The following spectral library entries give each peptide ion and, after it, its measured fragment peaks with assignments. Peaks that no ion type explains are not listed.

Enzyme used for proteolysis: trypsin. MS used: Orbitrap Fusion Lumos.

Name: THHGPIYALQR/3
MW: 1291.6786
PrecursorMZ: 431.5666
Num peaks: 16
136.076 700 imm(Y)
158.092 211 y1-17
175.119 560 y1
195.088 98 internal HG
239.114 149 b2
286.153 220 y2-17
303.177 184 y2
376.172 186 b3
405.221 98 internal HGPI
416.261 479 y3
433.194 264 b4
487.298 932 y4
530.246 410 b5
615.332 583 a6
643.328 230 b6
650.359 999 y5
Certainty: 99%

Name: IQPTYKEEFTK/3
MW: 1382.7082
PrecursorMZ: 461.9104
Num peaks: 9
129.101 315 y1-18
130.086 105 y1-17
136.075 999 imm(Y)
147.112 299 y1
464.218 123 y7-17^2
781.407 149 y6
944.467 111 y7
1045.523 125 y8
1142.573 159 y9
Certainty: 99%

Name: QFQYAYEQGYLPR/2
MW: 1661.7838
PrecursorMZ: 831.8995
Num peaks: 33
175.119 63 y1
248.140 202 a2
255.145 140 y2-17
258.124 192 b2-18
259.108 149 b2-17
272.172 247 y2
276.135 179 b2
292.130 39 internal QY
349.152 46 internal QGY
363.167 50 internal QYA
368.230 47 y3-17
385.256 113 y3
386.183 154 b3-18
387.167 525 b3-17
404.193 156 b3
548.320 43 y4
549.244 66 b4-18
550.231 129 b4-17
605.342 215 y5
620.284 40 b5-18
621.270 61 b5-17
716.375 81 y6-17
733.400 388 y6
822.896 65 parent-18^2
844.432 47 y7-18
862.443 418 y7
1025.507 891 y8
1096.543 931 y9
1259.610 999 y10
1369.656 103 y11-18
1370.642 199 y11-17
1387.657 441 y11
1534.738 73 y12
Certainty: 99%